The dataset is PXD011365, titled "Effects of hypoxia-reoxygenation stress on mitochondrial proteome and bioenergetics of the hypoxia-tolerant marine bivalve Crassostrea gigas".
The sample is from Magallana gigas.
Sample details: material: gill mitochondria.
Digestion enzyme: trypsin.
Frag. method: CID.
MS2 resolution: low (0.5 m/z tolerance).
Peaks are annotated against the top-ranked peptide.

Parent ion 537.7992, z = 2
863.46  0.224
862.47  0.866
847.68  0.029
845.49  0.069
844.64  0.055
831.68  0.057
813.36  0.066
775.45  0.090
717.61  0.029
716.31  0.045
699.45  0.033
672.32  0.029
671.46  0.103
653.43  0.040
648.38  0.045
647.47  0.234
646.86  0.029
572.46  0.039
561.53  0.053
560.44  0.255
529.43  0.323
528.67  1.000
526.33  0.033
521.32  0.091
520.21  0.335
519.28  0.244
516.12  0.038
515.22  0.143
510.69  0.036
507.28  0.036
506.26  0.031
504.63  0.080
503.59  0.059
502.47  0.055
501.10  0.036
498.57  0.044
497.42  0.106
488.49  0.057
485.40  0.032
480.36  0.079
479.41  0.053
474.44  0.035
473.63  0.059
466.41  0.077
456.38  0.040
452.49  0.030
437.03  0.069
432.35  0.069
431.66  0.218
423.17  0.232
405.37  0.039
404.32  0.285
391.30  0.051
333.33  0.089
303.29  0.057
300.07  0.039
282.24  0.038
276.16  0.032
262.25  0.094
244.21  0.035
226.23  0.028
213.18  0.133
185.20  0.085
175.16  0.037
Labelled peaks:
y1 175.16
a2 185.20
b2 213.18
y2-H2O 244.21
y2 262.25
b3-H2O 282.24
y3 333.33
y4 404.32
y4 13C 405.37
y9++ 431.66
y5-H2O 485.40
b5-H2O 497.42
b5-H2O 13C 498.57
b5 515.22
b5 13C 516.12
p-H2O++ 528.67
y6 560.44
y6 13C 561.53
b6 572.46
y7 647.47
y7 13C 648.38
b7-H2O 653.43
b7 671.46
b7 13C 672.32
y8 775.45
y9-NH3 845.49
y9 862.47
y9 13C 863.46
Putative IDs:
1. VISQSGVAASR	99%
Modifications: none; Calculated mass: 1073.5829 Da; Share of listed intensity explained: 62%; Bond coverage: 9 of 10; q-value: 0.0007; Measured neutral mass: 1073.584 Da; Residues the ladder does not order: V1-I2